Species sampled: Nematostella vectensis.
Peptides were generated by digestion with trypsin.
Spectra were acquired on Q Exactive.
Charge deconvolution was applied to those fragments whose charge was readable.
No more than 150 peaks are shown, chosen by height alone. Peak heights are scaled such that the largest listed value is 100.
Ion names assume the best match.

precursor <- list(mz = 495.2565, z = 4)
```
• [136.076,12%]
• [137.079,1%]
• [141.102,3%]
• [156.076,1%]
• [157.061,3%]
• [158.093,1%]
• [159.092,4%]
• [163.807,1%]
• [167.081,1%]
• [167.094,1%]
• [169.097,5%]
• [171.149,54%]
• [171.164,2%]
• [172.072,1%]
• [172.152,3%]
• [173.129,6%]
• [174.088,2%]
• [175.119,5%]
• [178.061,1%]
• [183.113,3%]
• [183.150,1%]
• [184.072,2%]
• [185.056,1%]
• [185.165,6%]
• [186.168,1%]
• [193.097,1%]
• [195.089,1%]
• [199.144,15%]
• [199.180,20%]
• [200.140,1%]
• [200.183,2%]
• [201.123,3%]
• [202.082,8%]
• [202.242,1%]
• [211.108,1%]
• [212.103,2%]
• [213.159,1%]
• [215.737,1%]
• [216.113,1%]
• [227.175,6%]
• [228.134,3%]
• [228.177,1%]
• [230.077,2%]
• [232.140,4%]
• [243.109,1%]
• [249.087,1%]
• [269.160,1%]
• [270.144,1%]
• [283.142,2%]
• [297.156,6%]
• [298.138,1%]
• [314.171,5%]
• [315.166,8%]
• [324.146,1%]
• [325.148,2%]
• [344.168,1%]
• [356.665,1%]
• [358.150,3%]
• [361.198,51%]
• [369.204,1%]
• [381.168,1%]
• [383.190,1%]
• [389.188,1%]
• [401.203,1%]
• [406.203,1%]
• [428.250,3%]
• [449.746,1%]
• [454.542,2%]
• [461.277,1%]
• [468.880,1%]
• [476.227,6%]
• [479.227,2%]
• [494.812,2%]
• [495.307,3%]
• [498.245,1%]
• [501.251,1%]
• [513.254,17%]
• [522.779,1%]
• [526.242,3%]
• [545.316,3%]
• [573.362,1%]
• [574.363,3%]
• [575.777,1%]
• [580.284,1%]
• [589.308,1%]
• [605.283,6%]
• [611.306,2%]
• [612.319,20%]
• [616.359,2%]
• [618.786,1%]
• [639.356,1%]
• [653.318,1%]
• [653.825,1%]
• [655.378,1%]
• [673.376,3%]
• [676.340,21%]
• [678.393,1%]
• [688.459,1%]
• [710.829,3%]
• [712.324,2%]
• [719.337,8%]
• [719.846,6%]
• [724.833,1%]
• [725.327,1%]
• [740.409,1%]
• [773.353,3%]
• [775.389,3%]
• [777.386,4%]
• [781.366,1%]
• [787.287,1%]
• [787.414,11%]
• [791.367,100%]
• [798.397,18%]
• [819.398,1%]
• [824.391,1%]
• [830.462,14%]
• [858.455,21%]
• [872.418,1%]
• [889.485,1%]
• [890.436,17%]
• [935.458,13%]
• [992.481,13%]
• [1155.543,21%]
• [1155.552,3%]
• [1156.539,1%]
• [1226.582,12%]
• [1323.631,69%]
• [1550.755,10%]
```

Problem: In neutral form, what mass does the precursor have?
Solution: Result 1976.997 Da; calc: (m/z − 1.00728) × 4.

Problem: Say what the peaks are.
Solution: 175.119 y1 +R; 232.140 y2 +G; 513.254 y5 +GSH; 612.319 y6 +V; 798.397 y7 +W; 935.458 y8 +H; 992.481 y9 +G; 1155.543 y10 +Y; 1226.582 y11 +A; 1323.631 y12 +P; 719.337 y13++ +N; 1550.755 y14 +L; 819.398 y15++ +S; 227.175 b2 +LL; 428.250 b4 +NS; 655.378 b6 +LN; 158.093 y1-NH3; 781.366 y7-NH3; 605.283 y11-NH3++; 653.318 y12-H2O++; 710.829 y13-NH3++; 199.180 a2; 283.142 int(NPA); 297.156 int(LNS-H2O); 315.166 int(LNS); 358.150 int(YGH); 381.168 int(GHW); 526.242 int(PAYGH); 712.324 int(PAYGHW); 136.076 Y immonium; 159.092 W immonium; 137.079 Y immonium iso1; 200.183 a2 iso1; 228.177 b2 iso1; 653.825 y12-H2O++ iso1; 1156.539 y10 iso1

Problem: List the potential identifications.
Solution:
- LLNSLNPAYGHWVGSHGR: 99%